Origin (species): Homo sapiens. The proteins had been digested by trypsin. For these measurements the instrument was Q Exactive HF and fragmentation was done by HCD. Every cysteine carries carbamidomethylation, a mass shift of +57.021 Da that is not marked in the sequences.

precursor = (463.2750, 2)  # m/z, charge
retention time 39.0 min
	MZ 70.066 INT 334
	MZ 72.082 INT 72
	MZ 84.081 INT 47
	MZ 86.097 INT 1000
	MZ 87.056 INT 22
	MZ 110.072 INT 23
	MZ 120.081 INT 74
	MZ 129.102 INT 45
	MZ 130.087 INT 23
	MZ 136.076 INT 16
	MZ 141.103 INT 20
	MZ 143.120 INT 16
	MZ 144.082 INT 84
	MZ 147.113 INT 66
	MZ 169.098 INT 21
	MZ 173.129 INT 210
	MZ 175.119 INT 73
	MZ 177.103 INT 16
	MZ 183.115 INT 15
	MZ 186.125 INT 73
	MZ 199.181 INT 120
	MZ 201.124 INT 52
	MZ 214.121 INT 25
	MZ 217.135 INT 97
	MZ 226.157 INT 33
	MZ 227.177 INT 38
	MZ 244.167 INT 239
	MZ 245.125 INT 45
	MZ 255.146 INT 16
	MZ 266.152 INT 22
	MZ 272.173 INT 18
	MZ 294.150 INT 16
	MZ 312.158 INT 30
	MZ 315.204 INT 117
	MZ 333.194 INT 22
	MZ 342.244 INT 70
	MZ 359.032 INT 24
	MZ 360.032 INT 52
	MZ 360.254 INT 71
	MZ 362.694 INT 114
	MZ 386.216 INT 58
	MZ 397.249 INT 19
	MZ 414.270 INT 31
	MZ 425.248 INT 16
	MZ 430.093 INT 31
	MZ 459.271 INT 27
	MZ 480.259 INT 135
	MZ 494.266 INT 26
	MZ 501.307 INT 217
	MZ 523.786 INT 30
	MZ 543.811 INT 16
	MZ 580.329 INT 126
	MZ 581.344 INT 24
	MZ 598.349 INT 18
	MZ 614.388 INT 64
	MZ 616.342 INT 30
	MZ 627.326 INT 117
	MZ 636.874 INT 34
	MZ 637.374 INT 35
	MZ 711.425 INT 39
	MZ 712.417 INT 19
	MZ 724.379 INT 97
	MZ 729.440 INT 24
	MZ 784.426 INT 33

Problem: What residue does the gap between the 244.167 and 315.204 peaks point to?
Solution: The spacing comes out at 71.037. That corresponds to alanine (A), residue mass 71.037.

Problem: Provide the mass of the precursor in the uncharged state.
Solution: The calculation (m/z − 1.00728) × 2 returns 924.535 Da.

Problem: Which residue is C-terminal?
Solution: Lysine, i.e. K.

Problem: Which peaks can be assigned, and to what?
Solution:
147.11 y1 +K
244.17 y2 +P
315.20 y3 +A
414.27 y4 +V
501.31 y5 +S
614.39 y6 +L
312.16 b3 +[Gln->pyro-Glu]-QSL
425.25 b4 +L
129.10 y1-H2O
130.09 y1-NH3
226.16 y2-H2O
397.25 y4-NH3
294.15 b3-H2O
494.27 b5-H2O
141.10 int. AP-CO
169.10 int. AP
173.13 int. SL-CO
183.12 int. SL-H2O
199.18 int. LL-CO
201.12 int. SL
227.18 int. LL
70.07 imm P
72.08 imm V
84.08 imm K-NH3
86.10 imm L/I

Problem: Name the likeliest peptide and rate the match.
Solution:
* [Gln->pyro-Glu]-QSLLSVAPK: 99%

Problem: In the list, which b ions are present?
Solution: b3 and b4.

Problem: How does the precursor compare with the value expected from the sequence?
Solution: Theory gives m/z 463.2713; the error is then +8.0 ppm.

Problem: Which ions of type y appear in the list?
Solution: y1, y2, y3, y4, y5 and y6.

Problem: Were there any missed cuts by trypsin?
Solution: Count: 0.